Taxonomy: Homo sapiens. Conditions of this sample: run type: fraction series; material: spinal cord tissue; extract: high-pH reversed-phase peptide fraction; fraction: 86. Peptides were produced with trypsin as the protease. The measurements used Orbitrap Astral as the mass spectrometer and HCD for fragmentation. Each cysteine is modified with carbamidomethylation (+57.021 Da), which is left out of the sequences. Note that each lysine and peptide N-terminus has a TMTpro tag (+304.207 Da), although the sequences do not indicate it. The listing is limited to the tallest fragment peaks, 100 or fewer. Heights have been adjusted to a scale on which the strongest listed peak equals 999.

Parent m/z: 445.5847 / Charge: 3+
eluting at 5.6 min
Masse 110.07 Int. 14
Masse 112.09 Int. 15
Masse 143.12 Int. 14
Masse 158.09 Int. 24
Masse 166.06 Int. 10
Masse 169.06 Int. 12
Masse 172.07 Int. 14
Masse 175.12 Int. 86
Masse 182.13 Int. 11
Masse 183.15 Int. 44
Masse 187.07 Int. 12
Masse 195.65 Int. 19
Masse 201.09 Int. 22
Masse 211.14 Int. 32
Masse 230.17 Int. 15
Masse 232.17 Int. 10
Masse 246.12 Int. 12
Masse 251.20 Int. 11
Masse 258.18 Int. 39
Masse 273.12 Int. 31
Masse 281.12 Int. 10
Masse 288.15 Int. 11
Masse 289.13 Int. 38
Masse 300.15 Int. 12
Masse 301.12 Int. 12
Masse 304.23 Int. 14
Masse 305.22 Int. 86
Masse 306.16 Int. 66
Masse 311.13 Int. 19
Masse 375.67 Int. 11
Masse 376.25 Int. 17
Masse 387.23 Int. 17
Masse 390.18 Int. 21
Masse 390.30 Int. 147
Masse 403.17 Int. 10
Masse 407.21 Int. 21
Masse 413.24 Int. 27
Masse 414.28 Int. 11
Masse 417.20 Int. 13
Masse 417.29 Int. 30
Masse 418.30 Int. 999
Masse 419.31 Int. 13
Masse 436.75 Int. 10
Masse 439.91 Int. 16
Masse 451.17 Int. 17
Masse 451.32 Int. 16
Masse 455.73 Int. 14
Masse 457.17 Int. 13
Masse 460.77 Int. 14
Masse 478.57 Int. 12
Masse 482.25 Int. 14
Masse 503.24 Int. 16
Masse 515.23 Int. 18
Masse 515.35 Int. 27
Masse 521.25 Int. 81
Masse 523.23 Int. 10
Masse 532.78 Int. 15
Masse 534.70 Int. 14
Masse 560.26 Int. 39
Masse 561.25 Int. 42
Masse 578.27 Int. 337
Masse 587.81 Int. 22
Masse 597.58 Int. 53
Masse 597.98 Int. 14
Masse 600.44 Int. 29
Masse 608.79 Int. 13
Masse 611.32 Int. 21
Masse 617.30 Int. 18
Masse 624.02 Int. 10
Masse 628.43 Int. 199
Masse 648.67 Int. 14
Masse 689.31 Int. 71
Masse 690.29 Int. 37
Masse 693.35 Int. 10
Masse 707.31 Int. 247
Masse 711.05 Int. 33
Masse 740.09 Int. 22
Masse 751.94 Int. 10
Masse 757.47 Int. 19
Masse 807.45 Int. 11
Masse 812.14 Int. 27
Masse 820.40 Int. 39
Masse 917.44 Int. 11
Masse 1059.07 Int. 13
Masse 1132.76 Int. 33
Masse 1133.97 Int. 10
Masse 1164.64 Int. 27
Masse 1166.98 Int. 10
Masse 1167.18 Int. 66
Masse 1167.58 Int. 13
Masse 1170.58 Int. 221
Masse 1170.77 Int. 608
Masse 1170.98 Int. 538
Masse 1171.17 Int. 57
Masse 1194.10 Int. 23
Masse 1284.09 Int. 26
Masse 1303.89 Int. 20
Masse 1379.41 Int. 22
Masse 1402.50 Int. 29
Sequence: LPLEGNTMR
Probability correct: 99%
Calculated monoisotopic mass: 1333.7349 Da
Precursor mass error: -1.9 ppm
Intensity explained: 53%
Bond coverage: 8 of 8
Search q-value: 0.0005
Protein match: Nidogen-1 (NID1, P14543)
Protein positions: 957-965
Species: Homo sapiens
Precursor neutral mass: 1333.732 Da
Order not shown by the fragments: none
Interpreted peaks:
112.09	immonium R-NH3
158.09	y1-NH3
169.06	int(EG-H2O)
172.07	int(GN)
175.12	y1
183.15	int(PL-CO)
187.07	int(EG)
211.14	int(PL)
273.12	int(GNT)
281.12	y5-NH3²⁺
289.13	y2-NH3
300.15	int(LEG)
305.22	intact tag
306.16	y2
390.18	y3-NH3
390.30	a1
407.21	y3
418.30	b1
439.91	parent-NH3³⁺
503.24	y4-H2O
515.35	b2
521.25	y4
560.26	y5-H2O
561.25	y5-NH3
578.27	y5
600.44	a3
628.43	b3
689.31	y6-H2O
690.29	y6-NH3
707.31	y6
757.47	b4
820.40	y7
917.44	y8